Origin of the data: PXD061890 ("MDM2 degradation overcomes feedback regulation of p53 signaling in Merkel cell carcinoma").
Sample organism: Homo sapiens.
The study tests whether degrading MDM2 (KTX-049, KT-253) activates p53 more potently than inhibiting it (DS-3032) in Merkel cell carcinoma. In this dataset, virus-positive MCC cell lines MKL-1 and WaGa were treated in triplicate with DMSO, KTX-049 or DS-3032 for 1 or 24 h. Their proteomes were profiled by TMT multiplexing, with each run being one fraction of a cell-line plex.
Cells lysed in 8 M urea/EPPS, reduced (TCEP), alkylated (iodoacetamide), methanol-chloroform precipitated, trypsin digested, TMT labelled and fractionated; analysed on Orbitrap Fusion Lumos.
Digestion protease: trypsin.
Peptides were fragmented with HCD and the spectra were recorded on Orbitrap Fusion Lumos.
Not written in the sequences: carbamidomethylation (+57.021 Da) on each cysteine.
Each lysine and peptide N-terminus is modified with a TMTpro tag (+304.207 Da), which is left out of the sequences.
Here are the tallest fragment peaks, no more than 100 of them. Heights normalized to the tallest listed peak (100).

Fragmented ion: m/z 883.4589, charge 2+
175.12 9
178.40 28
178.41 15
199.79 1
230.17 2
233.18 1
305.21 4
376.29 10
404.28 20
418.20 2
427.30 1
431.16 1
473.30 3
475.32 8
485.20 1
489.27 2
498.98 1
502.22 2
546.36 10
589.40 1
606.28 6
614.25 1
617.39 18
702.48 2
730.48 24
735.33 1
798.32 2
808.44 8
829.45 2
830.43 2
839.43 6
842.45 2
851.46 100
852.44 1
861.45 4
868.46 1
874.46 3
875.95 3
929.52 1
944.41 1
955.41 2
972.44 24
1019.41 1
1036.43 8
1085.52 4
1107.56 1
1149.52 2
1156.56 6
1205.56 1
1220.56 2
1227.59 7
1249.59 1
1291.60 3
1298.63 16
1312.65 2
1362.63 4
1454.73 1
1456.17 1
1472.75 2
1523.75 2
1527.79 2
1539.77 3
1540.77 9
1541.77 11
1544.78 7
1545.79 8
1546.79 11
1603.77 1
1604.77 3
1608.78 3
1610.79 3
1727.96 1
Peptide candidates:
1) VAAALPGM[Oxidation]ESTQDR, 0.99
Modified residues: oxidation on M8
Calculated monoisotopic mass: 1764.9001 Da
Explained intensity: 64%
Bonds covered: 9 of 13
Protein match: Ras-related protein Rab-6A (RAB6A, P20340)
Organism: Homo sapiens
Precursor neutral mass: 1764.903 Da
Order not fixed by the main ion series: P6-M8, S10-T11, Q12-D13
Identified fragments:
y1+: 175.12
y3+: 418.20
y5+: 606.28
y6+: 735.33
y9+: 1036.43
y10+: 1149.52
y11+: 1220.56
y12+: 1291.60
y13+: 1362.63
b1+: 404.28
b2+: 475.32
b3+: 546.36
b4+: 617.39
b5+: 730.48
y4-NH3+: 502.22
y9-CH4SO+: 972.44
y9-NH3+: 1019.41
y10-CH4SO+: 1085.52
y11-CH4SO+: 1156.56
y12-CH4SO+: 1227.59
y13-CH4SO+: 1298.63
a1+: 376.29
a4+: 589.40
a5+: 702.48
prec-CH4SO++: 851.46
prec-H2O++: 874.46
PGM[Oxidation]E internal: 431.16
cleaved tag: 305.21